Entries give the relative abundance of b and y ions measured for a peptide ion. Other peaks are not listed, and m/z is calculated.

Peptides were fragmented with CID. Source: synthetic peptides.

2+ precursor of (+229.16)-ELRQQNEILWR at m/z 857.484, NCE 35
359.213(4) [b1]
361.198(3) [y2]
472.297(2) [b2]
474.282(2) [y3]
499.783(2) [b6^2+]
564.304(10) [b7^2+]
587.366(20) [y4]
620.846(13) [b8^2+]
621.839(3) [y9^2+]
628.398(8) [b3]
677.388(23) [b9^2+]
678.381(100) [y10^2+]
716.409(2) [y5]
756.457(3) [b4]
770.428(18) [b10^2+]
830.452(2) [y6]
884.515(1) [b5]
958.510(2) [y7]
998.558(3) [b6]
1086.569(9) [y8]
1127.601(19) [b7]
1240.685(5) [b8]
1353.769(7) [b9]
1355.754(4) [y10]
1539.848(15) [b10]

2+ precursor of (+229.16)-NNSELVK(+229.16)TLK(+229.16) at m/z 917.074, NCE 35
344.213(10) [b1]
376.276(72) [y1]
458.256(15) [b2]
489.360(23) [y2]
523.871(3) [y5^2+]
545.288(23) [b3]
580.413(21) [y6^2+]
590.407(59) [y3]
622.374(22) [b7^2+]
644.934(9) [y7^2+]
672.898(18) [b8^2+]
674.331(100) [b4]
688.450(20) [y8^2+]
729.440(43) [b9^2+]
745.471(28) [y9^2+]
787.415(62) [b5]
886.483(88) [b6]
947.665(88) [y4]
1046.734(54) [y5]
1159.818(72) [y6]
1243.741(69) [b7]
1288.860(14) [y7]
1344.789(25) [b8]
1375.892(25) [y8]
1457.873(34) [b9]
1489.935(25) [y9]

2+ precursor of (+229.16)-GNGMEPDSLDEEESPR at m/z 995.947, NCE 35
359.204(12) [y3]
401.235(5) [b2]
458.256(11) [b3]
488.246(12) [y4]
589.297(20) [b4]
617.289(14) [y5]
701.802(1) [y12^2+]
718.339(69) [b5]
746.332(66) [y6]
815.392(3) [b6]
861.358(8) [y7]
930.419(92) [b7]
974.443(8) [y8]
1017.451(5) [b8]
1061.475(100) [y9]
1130.535(6) [b9]
1176.501(2) [y10]
1245.562(54) [b10]
1273.554(65) [y11]
1374.604(11) [b11]
1402.597(4) [y12]
1503.647(9) [b12]
1533.637(2) [y13]
1590.659(5) [y14]
1632.690(13) [b13]
1704.702(2) [y15]
1719.722(5) [b14]
1816.774(3) [b15]

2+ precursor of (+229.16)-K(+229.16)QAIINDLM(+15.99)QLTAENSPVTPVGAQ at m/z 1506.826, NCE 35
471.256(28) [y5]
572.304(21) [y6]
587.428(16) [b1]
715.487(16) [b2]
768.425(41) [y8]
786.524(18) [b3]
855.457(15) [y9]
899.608(36) [b4]
922.539(14) [b12^2+]
958.058(14) [b13^2+]
969.500(10) [y10]
1012.692(41) [b5]
1022.579(24) [b14^2+]
1079.601(38) [b15^2+]
1098.543(8) [y11]
1123.117(64) [b16^2+]
1126.735(23) [b6]
1169.580(7) [y12]
1171.643(3) [b17^2+]
1221.177(23) [b18^2+]
1241.762(100) [b7]
1270.627(8) [y13]
1271.701(90) [b19^2+]
1354.846(31) [b8]
1369.762(17) [b21^2+]
1383.711(3) [y14]
1398.272(10) [b22^2+]
1433.791(47) [b23^2+]
1511.770(1) [y15]
1629.940(19) [b10]
1658.805(2) [y16]
1743.024(44) [b11]
1771.890(4) [y17]
1844.072(21) [b12]
1915.109(17) [b13]

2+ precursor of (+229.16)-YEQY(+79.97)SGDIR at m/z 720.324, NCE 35
230.629(2) [y4^2+]
288.203(70) [y2]
393.234(4) [b1]
522.276(8) [b2]
650.335(3) [b3]
790.313(1) [y6]
893.364(2) [b4]
980.396(1) [b5]
1037.418(2) [b6]
1152.445(100) [b7]
1265.529(5) [b8]

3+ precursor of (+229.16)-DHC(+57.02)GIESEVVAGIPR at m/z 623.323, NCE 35
241.632(1) [b2^2+]
272.172(16) [y2]
321.647(2) [b3^2+]
345.197(4) [b1]
350.158(12) [b4^2+]
385.256(8) [y3]
406.700(17) [b5^2+]
442.277(70) [y4]
464.267(2) [y9^2+]
471.221(55) [b6^2+]
482.256(13) [b2]
513.314(49) [y5]
514.737(30) [b7^2+]
528.788(2) [y10^2+]
579.258(74) [b8^2+]
585.330(3) [y11^2+]
612.383(54) [y6]
613.841(25) [y12^2+]
628.793(51) [b9^2+]
642.287(3) [b3]
678.327(94) [b10^2+]
693.856(3) [y13^2+]
699.308(5) [b4]
711.451(31) [y7]
713.845(100) [b11^2+]
742.356(50) [b12^2+]
762.385(3) [y14^2+]
798.898(33) [b13^2+]
812.392(10) [b5]
840.494(11) [y8]
847.424(10) [b14^2+]
927.526(15) [y9]
941.435(6) [b6]
1056.568(9) [y10]
1157.509(2) [b8]

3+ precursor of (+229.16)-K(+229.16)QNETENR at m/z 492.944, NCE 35
175.119(5) [y1]
289.162(34) [y2]
294.218(2) [b1^2+]
358.247(2) [b2^2+]
415.268(7) [b3^2+]
479.790(18) [b4^2+]
519.252(8) [y4]
530.314(10) [b5^2+]
587.428(2) [b1]
594.835(100) [b6^2+]
648.295(2) [y5]
651.856(19) [b7^2+]
762.338(1) [y6]
890.396(1) [y7]

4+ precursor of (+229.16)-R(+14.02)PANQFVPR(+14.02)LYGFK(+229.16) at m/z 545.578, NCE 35
200.647(2) [b1^2+]
249.174(5) [b2^2+]
262.176(2) [y2^2+]
284.692(2) [b3^2+]
290.686(1) [y3^2+]
341.714(12) [b4^2+]
342.881(3) [y6^3+]
372.218(3) [y4^2+]
375.232(5) [y7^3+]
376.276(33) [y1]
400.287(5) [b1]
405.743(23) [b5^2+]
408.255(4) [y8^3+]
428.760(3) [y5^2+]
441.933(14) [b9^3+]
457.278(7) [y9^3+]
479.277(46) [b6^2+]
497.340(5) [b2]
513.819(17) [y6^2+]
523.344(53) [y2]
528.811(88) [b7^2+]
533.982(17) [b11^3+]
537.978(9) [y11^3+]
552.989(5) [b12^3+]
561.658(4) [y12^3+]
562.345(100) [y7^2+]
568.377(3) [b3]
577.338(4) [b8^2+]
580.366(50) [y3]
594.008(5) [y13^3+]
602.012(9) [b13^3+]
611.879(48) [y8^2+]
662.396(3) [b9^2+]
682.420(4) [b4]
685.413(57) [y9^2+]
718.938(2) [b10^2+]
743.429(31) [y4]
749.443(27) [y10^2+]
800.470(2) [b11^2+]
806.464(8) [y11^2+]
810.478(4) [b5]
828.980(4) [b12^2+]
841.983(3) [y12^2+]
856.513(11) [y5]
890.509(9) [y13^2+]
902.515(6) [b13^2+]
957.547(3) [b6]
1056.615(11) [b7]

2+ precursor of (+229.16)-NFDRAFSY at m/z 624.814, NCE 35
182.081(3) [y1]
269.113(14) [y2]
344.213(11) [b1]
381.708(36) [b4^2+]
416.182(2) [y3]
417.227(8) [b5^2+]
491.282(33) [b2]
534.277(33) [b7^2+]
606.308(100) [b3]
643.320(78) [y5]
758.347(6) [y6]
762.410(3) [b4]
833.447(2) [b5]
905.415(13) [y7]
980.515(6) [b6]
1067.547(2) [b7]

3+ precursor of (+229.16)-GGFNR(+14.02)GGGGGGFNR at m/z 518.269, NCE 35
145.085(1) [y2^2+]
175.119(16) [y1]
218.619(3) [y3^2+]
247.130(4) [y4^2+]
275.640(2) [y5^2+]
287.192(14) [b1]
289.162(7) [y2]
304.151(2) [y6^2+]
332.662(2) [y7^2+]
344.213(38) [b2]
361.172(5) [y8^2+]
388.224(53) [b5^2+]
389.683(4) [y9^2+]
416.735(3) [b6^2+]
436.230(10) [y3]
445.246(6) [b7^2+]
473.756(21) [b8^2+]
474.742(23) [y10^2+]
491.282(100) [b3]
493.252(39) [y4]
502.267(44) [b9^2+]
530.778(6) [b10^2+]
531.763(10) [y11^2+]
550.273(21) [y5]
559.289(33) [b11^2+]
605.324(29) [b4]
607.295(20) [y6]
632.823(44) [b12^2+]
633.808(23) [y13^2+]
664.316(21) [y7]
689.844(100) [b13^2+]
721.338(22) [y8]
775.441(15) [b5]
778.359(63) [y9]
832.463(2) [b6]
889.484(1) [b7]
946.506(1) [b8]
1117.570(1) [b11]
1209.587(2) [y12]

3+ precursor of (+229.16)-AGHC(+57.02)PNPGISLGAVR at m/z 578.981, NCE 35
175.119(2) [y1]
248.147(4) [b3^2+]
258.169(1) [y5^2+]
274.187(1) [y2]
301.207(2) [b1]
328.163(30) [b4^2+]
345.224(2) [y3]
358.229(5) [b2]
376.689(3) [b5^2+]
402.246(17) [y4]
433.711(100) [b6^2+]
435.264(45) [y9^2+]
482.237(13) [b7^2+]
492.285(2) [y10^2+]
495.288(39) [b3]
510.748(20) [b8^2+]
515.330(10) [y5]
540.812(30) [y11^2+]
567.290(12) [b9^2+]
602.362(54) [y6]
610.806(10) [b10^2+]
620.827(12) [y12^2+]
655.318(68) [b4]
667.348(3) [b11^2+]
689.356(1) [y13^2+]
695.859(2) [b12^2+]
715.446(19) [y7]
717.867(2) [y14^2+]
731.377(5) [b13^2+]
772.468(17) [y8]
780.911(3) [b14^2+]
866.414(20) [b6]
869.520(87) [y9]
983.563(3) [y10]
1080.616(12) [y11]

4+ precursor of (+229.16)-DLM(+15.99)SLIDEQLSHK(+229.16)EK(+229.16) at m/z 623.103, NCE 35
333.883(6) [y4^3+]
362.894(6) [y5^3+]
376.276(12) [y1]
431.792(35) [y3^2+]
443.275(6) [y7^3+]
458.281(6) [b2]
486.289(29) [y8^3+]
500.321(53) [y4^2+]
505.318(18) [y2]
524.631(24) [y9^3+]
543.837(82) [y5^2+]
562.326(12) [y10^3+]
600.379(47) [y6^2+]
605.317(18) [b3]
662.364(24) [b13^3+]
664.409(29) [y7^2+]
692.349(29) [b4]
705.378(12) [b14^3+]
728.930(35) [y8^2+]
786.443(100) [y9^2+]
805.433(35) [b5]
842.985(41) [y10^2+]
918.517(18) [b6]
1033.544(12) [b7]

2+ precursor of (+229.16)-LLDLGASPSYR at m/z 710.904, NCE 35
338.182(1) [y2]
343.254(17) [b1]
456.338(12) [b2]
522.267(8) [y4]
571.365(100) [b3]
609.299(6) [y5]
680.336(13) [y6]
684.449(11) [b4]
737.358(17) [y7]
741.471(10) [b5]
812.508(14) [b6]
850.442(94) [y8]
899.540(21) [b7]
965.469(18) [y9]
1078.553(20) [y10]
1083.625(4) [b9]
1246.688(4) [b10]